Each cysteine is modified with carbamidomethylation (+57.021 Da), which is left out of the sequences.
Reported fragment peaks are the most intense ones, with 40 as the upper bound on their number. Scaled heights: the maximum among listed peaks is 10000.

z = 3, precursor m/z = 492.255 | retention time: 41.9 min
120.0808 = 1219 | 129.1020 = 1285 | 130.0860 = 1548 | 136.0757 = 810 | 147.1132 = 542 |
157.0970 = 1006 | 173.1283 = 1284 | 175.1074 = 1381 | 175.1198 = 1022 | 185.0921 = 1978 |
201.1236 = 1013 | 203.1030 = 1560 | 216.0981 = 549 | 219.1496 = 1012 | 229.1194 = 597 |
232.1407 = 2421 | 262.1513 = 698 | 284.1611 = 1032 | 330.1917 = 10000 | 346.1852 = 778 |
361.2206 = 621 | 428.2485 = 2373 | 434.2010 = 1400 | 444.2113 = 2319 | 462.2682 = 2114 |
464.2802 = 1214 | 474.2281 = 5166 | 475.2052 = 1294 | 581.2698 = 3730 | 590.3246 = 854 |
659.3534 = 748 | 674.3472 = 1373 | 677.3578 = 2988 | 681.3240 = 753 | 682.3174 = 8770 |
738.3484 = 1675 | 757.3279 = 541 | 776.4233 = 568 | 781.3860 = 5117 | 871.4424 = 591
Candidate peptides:
1. LDQSGPTVSQTVSR: very strong
Modifications: none; Calculated mass: 1473.7423 Da; Share of listed intensity explained: 37%; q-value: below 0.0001; Protein match: Iron-dependent repressor IdeR (ideR, P9WMH1); Position in protein: 34-47; Neutral mass: 1473.743 Da
Assigned peaks: 175.1198 -> y1, 201.1236 -> a2, 229.1194 -> b2, 262.1513 -> y2, 361.2206 -> y3, 444.2113 -> b4, 462.2682 -> y4, 590.3246 -> y5, 659.3534 -> y6-H2O, 677.3578 -> y6, 681.3240 -> y13²⁺, 682.3174 -> b7-NH3, 776.4233 -> y7, 781.3860 -> b8-NH3

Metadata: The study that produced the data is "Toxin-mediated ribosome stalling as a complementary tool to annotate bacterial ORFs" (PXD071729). The origin of the sample is Mycobacterium tuberculosis H37Rv. For digestion, trypsin was used. Instrument for these spectra: Orbitrap Eclipse.